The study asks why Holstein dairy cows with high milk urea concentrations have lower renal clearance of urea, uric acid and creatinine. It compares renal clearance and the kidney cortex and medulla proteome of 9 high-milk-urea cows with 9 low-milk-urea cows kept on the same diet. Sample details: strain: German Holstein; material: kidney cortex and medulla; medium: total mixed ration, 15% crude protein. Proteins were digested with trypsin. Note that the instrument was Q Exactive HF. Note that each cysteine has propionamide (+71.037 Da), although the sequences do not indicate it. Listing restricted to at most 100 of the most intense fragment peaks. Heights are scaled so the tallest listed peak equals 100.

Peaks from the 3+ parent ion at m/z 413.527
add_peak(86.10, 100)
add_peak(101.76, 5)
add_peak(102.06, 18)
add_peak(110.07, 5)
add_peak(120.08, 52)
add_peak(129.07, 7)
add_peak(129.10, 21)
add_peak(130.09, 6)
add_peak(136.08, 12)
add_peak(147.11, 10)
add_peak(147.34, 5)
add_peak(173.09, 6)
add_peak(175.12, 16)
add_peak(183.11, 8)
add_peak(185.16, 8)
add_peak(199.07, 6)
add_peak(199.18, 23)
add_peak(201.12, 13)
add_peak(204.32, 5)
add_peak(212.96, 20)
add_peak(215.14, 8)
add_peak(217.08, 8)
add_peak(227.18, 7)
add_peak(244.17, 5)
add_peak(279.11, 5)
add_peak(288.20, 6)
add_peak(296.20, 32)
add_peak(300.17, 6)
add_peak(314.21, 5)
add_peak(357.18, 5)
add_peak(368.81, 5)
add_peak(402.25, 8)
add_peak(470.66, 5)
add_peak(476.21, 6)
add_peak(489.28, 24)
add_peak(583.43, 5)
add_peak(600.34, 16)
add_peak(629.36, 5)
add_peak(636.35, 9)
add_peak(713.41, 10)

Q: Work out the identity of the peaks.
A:
175.12: y1
288.20: y2
402.25: y3
489.28: y4
636.35: y5
129.07: b2
199.07: int ES-H2O
217.08: int ES
86.10: immonium L/I
102.06: immonium E
120.08: immonium F

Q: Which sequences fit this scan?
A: AGESEEFSNIR - high, 99%

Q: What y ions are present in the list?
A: y1, y2, y3, y4 and y5.

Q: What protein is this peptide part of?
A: Acyl-CoA-binding domain-containing protein 5 (ACBD5, P07106), residues 398 to 408.

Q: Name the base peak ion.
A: m/z 86.10 is due to immonium L/I, that is, the immonium ion of leucine or isoleucine.